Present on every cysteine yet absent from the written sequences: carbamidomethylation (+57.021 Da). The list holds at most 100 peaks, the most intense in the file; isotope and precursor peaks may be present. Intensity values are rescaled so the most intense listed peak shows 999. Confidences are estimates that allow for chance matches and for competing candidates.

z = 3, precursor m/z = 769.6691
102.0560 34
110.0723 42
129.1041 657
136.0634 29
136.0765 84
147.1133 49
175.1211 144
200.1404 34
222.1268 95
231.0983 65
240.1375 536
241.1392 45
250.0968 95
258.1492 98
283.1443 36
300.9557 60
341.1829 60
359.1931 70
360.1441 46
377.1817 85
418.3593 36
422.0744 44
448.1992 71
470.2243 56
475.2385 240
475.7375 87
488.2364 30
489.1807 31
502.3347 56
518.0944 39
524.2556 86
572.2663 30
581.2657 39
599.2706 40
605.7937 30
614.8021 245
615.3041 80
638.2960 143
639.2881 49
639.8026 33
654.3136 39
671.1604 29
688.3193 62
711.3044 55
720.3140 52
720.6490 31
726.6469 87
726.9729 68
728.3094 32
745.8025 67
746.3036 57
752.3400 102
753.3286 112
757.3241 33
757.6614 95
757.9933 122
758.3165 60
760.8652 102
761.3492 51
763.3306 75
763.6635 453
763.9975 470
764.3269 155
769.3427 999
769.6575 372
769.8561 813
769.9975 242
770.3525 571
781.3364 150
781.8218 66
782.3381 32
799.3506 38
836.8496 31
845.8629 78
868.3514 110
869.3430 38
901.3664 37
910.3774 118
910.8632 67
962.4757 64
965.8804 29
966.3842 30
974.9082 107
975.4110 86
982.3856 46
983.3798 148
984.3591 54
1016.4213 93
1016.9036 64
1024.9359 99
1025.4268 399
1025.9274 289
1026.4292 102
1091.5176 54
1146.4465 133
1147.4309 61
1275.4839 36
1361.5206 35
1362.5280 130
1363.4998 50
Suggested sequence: EKTEEEAKSEYDDN[+0.9840]NFSDR
Estimated probability: 85%
Competing matches: EKTEEEAKSEYDDNN[+0.9840]FSDR (confidence 10%)
Localization is not certain.
Mods: deamidation on N14
Calculated monoisotopic mass: 2305.9459 Da
Error: +17.2 ppm
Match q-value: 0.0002
Residues whose order the peaks leave open: S17-D18
Ions assigned for the first candidate: 102.0560 a1, 136.0765 imm. Y, 175.1211 y1, 200.1404 internal AK, 231.0983 internal TE, 240.1375 b2-H2O, 241.1392 b2-H2O 13C, 258.1492 b2, 341.1829 b3-H2O, 359.1931 b3, 360.1441 internal TEE, 377.1817 y3, 470.2243 b4-H2O, 488.2364 b4, 524.2556 y4, 572.2663 b10-H2O++, 581.2657 b10++, 599.2706 b5-H2O, 638.2960 y5, 711.3044 b12-H2O++, 720.3140 b12++, 726.6469 y18+++, 728.3094 b6-H2O, 745.8025 y12++, 746.3036 y12++ 13C, 753.3286 y6, 763.6635 precursor-H2O+++, 763.9975 precursor-H2O+++ 13C, 764.3269 precursor-H2O+++ 13C2, 781.3364 y13++, 799.3506 b7-H2O, 836.8496 y14-H2O++, 845.8629 y14++, 868.3514 y7, 901.3664 y15-H2O++, 910.3774 y15++, 965.8804 b16++, 966.3842 b16++ 13C, 974.9082 y16++, 975.4110 y16++ 13C, 983.3798 y8, 1016.4213 y17-H2O++, 1016.9036 y17-NH3++, 1025.4268 y17++, 1025.9274 y17++ 13C, 1026.4292 y17++ 13C2, 1146.4465 y9, 1275.4839 y10, 1362.5280 y11

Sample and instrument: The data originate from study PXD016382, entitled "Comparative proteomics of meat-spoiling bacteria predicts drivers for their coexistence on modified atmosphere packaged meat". The sample: material: bacterial cells; medium: meat simulation medium; time: exponential growth phase. Protease used: trypsin. Instrument: Q Exactive HF-X, HCD.